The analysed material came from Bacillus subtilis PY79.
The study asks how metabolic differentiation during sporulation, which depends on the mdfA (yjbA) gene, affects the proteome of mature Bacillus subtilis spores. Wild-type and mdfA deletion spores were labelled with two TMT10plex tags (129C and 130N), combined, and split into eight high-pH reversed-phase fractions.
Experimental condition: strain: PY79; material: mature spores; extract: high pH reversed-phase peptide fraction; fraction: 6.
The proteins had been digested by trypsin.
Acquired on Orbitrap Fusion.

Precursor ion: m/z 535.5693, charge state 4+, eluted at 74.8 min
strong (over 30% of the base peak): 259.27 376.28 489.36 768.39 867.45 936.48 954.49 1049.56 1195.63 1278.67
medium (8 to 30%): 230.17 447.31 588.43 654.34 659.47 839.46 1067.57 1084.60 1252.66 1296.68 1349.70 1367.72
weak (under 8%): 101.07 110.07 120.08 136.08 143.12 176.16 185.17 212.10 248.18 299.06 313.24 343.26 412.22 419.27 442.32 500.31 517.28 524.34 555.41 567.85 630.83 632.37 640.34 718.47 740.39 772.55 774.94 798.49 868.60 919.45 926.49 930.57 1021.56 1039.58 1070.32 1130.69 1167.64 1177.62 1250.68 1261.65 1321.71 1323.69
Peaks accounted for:
- 101.07: immonium Q
- 110.07: immonium H
- 230.17: cleaved tag
- 376.28: y1
- 489.36: y2
- 517.28: b3
- 588.43: y3
- 654.34: b4
- 659.47: y4
- 740.39: a5
- 768.39: b5
- 772.55: y5
- 839.46: a6
- 867.45: b6
- 926.49: a7
- 936.48: b7-H2O
- 954.49: b7
- 1039.58: a8
- 1049.56: b8-H2O
- 1067.57: b8
- 1167.64: a9
- 1177.62: b9-H2O
- 1195.63: b9
- 1278.67: b10-H2O
- 1296.68: b10
- 1349.70: b11-H2O
- 1367.72: b11
Candidate: [TMT6plex]-SAEHNVSLQTALAVIK[TMT6plex]
Conf.: 99%
Modified residues: a TMT 6/10/11-plex tag on the N-terminus and a TMT 6/10/11-plex tag on K16 | Formula: C89[13C]8H165N23[15N]2O28 | Precursor mass error: +0.7 ppm | Bonds covered: 13 of 15 | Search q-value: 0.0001 | Precursor neutral mass: 2138.248 Da | Order not fixed by the main ion series: S1-E3